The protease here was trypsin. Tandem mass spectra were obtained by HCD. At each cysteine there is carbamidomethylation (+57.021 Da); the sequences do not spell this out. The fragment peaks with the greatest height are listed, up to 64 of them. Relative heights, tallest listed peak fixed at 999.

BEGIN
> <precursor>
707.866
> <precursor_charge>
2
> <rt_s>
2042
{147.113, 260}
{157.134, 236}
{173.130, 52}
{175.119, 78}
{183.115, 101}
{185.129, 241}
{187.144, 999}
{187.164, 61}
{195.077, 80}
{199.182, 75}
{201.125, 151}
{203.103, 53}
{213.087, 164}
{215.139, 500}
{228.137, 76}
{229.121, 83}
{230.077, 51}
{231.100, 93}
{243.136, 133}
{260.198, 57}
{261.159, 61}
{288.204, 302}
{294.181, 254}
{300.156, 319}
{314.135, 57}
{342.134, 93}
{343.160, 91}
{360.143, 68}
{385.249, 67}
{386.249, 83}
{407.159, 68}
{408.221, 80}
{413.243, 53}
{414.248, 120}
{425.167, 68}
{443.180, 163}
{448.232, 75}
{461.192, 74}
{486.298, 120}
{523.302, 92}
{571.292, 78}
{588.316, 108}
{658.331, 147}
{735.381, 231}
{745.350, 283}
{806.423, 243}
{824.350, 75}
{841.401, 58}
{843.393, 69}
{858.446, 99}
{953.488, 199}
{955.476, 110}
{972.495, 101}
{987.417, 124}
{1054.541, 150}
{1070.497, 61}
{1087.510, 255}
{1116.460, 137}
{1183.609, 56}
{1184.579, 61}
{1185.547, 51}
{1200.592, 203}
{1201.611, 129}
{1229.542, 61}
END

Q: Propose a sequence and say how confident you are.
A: TLLDNLSSYNFK
Reliability: 0.99
Runners-up: n/a

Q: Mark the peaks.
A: 147.113 -> y1+, 187.144 -> a2+, 215.139 -> b2+, 294.181 -> y2+, 343.160 -> LDN internal, 408.221 -> y3+, 571.292 -> y4+, 658.331 -> y5+, 745.350 -> y6+, 841.401 -> y7-NH3+, 858.446 -> y7+, 972.495 -> y8+, 1070.497 -> y9-NH3+, 1087.510 -> y9+, 1200.592 -> y10+

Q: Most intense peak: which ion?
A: m/z 187.144: a2+, the first 2 residues (TL), charge 1+, minus CO.